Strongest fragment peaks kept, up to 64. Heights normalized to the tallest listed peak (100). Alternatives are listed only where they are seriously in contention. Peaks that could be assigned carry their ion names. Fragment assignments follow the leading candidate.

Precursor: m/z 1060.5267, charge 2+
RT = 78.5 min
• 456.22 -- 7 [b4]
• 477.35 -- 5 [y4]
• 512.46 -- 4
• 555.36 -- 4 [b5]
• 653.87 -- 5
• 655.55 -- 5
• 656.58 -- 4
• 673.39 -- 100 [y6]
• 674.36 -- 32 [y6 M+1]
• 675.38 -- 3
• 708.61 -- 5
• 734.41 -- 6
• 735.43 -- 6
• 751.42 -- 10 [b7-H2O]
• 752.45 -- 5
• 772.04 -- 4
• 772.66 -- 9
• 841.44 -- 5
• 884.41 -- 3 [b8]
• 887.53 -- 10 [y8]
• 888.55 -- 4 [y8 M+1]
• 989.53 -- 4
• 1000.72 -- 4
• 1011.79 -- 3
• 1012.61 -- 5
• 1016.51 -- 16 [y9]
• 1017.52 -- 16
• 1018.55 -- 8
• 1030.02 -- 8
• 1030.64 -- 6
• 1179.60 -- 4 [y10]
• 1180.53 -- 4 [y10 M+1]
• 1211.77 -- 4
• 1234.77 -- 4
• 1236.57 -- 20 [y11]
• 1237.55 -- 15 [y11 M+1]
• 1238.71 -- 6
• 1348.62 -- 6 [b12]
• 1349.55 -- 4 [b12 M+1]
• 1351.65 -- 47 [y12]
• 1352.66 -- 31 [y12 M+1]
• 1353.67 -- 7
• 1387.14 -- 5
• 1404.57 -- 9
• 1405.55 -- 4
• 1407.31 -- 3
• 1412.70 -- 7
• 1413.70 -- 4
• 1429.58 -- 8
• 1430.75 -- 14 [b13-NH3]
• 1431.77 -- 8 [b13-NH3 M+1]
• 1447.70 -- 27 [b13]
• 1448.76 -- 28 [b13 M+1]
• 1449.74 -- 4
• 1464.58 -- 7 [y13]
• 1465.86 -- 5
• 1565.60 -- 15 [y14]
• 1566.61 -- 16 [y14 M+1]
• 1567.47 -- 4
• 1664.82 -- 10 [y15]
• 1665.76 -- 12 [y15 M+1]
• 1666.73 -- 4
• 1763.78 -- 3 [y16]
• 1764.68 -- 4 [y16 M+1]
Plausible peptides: {"NAK(carb)VVTIDGYEDVPVNSEK": 0.85, "(carb)-NAKVVTIDGYEDVPVNSEK": 0.05}
Positional isomers that this scan does not fully resolve.
PTMs: carbamylation on K3; Chemical formula: C91H146N24O34; Monoisotopic mass: 2119.0433 Da; Bonds covered: 12 of 18; Order taken from the database: N1-K3, P14-V15, N16-K19

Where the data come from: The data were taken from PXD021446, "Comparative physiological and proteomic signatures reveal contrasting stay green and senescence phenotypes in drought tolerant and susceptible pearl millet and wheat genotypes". The study covers Triticum aestivum and [Pennisetum] glaucum subsp. monodii. Comparative physiological and proteomic study of drought stress responses in drought-tolerant and susceptible genotypes of pearl millet (843-22B, ICTP8203) and wheat (White Fife, TRI 5630). Roots, leaves and seeds were collected from well-watered control and drought-stressed plants with four biological replicates per condition to define stay-green and senescence proteome signatures. Conditions of this sample: extract: total protein, SDS-PAGE pre-fractionated, in-gel tryptic digest. Protease: trypsin. Which instrument and fragmentation? LTQ Orbitrap Elite and CID. Fragment tolerance: 0.5 m/z.